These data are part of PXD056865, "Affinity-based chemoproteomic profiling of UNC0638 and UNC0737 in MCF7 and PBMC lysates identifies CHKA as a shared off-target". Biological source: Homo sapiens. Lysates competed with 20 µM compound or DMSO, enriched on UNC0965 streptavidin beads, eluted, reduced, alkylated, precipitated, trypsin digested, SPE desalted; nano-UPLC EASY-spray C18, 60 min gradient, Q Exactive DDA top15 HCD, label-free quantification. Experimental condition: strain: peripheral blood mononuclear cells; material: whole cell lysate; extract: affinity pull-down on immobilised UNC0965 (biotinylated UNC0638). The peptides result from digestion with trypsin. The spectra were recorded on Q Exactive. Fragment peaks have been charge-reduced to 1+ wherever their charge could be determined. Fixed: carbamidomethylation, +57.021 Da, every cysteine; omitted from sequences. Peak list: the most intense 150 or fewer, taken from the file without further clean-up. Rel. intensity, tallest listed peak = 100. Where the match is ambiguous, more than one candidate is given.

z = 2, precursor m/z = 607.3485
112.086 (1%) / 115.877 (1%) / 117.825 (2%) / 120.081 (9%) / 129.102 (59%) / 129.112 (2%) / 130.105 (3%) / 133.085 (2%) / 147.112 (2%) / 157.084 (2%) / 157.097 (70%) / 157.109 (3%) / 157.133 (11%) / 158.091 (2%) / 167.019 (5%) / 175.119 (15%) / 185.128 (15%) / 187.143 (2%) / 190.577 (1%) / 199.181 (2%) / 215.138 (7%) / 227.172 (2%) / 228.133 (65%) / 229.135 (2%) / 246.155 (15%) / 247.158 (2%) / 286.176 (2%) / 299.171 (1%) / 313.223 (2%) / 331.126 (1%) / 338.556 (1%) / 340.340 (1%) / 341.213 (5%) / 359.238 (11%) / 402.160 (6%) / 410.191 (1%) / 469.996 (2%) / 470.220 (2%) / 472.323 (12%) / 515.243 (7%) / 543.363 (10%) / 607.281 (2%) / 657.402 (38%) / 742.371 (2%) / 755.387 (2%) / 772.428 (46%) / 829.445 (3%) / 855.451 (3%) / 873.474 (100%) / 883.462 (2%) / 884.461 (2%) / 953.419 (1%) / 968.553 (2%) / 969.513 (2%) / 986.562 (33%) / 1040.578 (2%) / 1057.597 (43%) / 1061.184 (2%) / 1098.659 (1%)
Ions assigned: 112.086 is R-NH3 immonium, 129.102 is a1, 129.112 is R immonium, 130.105 is a1 iso1, 157.097 is b1, 157.109 is y1-H2O, 157.133 is int(AL-CO), 158.091 is y1-NH3, 175.119 is y1, 185.128 is int(AL), 187.143 is int(LT-CO), 215.138 is int(LT), 228.133 is b2, 229.135 is b2 iso1, 246.155 is y2, 247.158 is y2 iso1, 286.176 is int(ALT), 299.171 is int(NAL), 313.223 is a3, 331.126 is int(TDN), 359.238 is y3, 402.160 is int(TDNA), 472.323 is y4, 543.363 is y5, 657.402 is y6, 742.371 is b7, 772.428 is y7, 855.451 is b8, 873.474 is y8, 986.562 is y9, 1040.578 is y10-NH3, 1057.597 is y10
Assignment: [Carbamyl]-IALTDNALIAR
Chance of being right: 85%
Chemical formula: C52H92N16O17
Error: -0.2 ppm
Bond coverage: 10 of 10
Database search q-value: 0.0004
Protein match: Large ribosomal subunit protein uL30 (RPL7, P18124)
Position in protein: 167-177
Measured neutral mass: 1212.682 Da
Order taken from the database: none